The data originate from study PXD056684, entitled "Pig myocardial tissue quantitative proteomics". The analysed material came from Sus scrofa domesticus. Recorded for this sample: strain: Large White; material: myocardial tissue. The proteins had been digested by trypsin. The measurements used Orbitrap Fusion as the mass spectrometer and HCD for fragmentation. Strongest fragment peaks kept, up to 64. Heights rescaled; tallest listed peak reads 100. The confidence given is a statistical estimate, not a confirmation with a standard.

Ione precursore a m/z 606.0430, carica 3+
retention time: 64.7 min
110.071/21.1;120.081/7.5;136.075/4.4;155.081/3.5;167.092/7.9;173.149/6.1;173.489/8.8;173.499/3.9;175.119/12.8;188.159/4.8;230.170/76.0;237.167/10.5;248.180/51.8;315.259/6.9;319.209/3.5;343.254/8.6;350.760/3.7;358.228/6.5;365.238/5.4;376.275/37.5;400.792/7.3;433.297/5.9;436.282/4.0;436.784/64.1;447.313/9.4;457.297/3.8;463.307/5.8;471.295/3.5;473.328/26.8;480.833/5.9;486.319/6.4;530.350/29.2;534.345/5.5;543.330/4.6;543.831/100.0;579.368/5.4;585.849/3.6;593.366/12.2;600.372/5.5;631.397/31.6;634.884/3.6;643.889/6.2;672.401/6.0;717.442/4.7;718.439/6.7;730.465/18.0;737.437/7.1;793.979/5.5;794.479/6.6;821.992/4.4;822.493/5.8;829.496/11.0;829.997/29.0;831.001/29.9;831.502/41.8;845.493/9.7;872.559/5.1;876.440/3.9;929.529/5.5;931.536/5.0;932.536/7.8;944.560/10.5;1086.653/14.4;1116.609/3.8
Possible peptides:
- (+229.16)-IK(+229.16)GDVDVTGPK(+229.16) - 99%
Mods: a TMT 6/10/11-plex tag on the N-terminus, a TMT 6/10/11-plex tag on K2 and a TMT 6/10/11-plex tag on K11 | Calculated monoisotopic mass: 1815.1074 Da | Mass error: -0.1 ppm | Explained intensity: 57% | Backbone bonds with an ion: 9 of 10
Ion assignments:
internal GP 155.081
whole tag 230.170
y2++ 237.167
a1+ 315.259
b1+ 343.254
b2++ 350.760
y1+ 376.275
b4++ 436.784
y2+ 473.328
b5++ 486.319
y3+ 530.350
b6++ 543.831
b7++ 593.366
precursor-NH3+++ 600.372
y4+ 631.397
b8-H2O++ 634.884
b8++ 643.889
b9++ 672.401
y5+ 730.465
y10++ 737.437
y6+ 845.493
b4+ 872.559
y7+ 944.560
b6+ 1086.653
y9+ 1116.609